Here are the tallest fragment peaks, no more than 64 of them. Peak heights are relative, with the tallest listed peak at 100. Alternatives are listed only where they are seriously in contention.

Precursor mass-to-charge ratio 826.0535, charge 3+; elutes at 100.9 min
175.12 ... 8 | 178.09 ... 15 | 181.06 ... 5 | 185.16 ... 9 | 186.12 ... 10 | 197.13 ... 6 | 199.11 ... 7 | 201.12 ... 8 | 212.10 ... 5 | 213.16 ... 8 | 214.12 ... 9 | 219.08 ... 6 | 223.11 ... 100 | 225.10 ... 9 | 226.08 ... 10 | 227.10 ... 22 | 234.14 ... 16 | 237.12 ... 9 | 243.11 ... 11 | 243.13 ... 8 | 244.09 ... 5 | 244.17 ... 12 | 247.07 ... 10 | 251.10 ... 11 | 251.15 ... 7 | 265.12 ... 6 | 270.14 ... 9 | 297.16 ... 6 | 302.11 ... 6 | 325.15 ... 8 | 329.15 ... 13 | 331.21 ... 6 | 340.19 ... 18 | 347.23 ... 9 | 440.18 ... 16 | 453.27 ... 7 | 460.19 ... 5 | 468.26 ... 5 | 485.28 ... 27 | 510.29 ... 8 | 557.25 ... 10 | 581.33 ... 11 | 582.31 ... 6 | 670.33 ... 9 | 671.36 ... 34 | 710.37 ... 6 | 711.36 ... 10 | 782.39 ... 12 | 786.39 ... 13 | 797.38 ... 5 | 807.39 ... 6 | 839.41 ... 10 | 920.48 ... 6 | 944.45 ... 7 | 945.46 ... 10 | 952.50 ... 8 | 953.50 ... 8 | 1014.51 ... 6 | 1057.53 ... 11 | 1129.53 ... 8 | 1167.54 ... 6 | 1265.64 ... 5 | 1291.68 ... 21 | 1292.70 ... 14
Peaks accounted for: 175.12 y1, 185.16 a2, 213.16 b2, 468.26 y4-NH3, 485.28 y4, 671.36 y5, 786.39 y6, 1014.51 y8, 1129.53 y9, 1167.54 b10-NH3
Match: IVVDQDQAEWYDDIDWPVNR
Confidence: high
Mods: none; Elemental formula: C111H158N28O37; Precursor mass error: +1.8 ppm; Matched intensity: 17%; Cleavages seen: 7 of 19; Neutral mass: 2475.139 Da; Specificity: one end was not made by the enzyme; Order not fixed by the main ion series: I1-V2, V3-Y11, D13-I14, P17-N19

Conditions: The sample analysed here came from Staphylococcus aureus. Sample details: strain: SA191REV (sequence type 239); material: cells; medium: LB. The protease here was trypsin. Recorded on Q Exactive HF.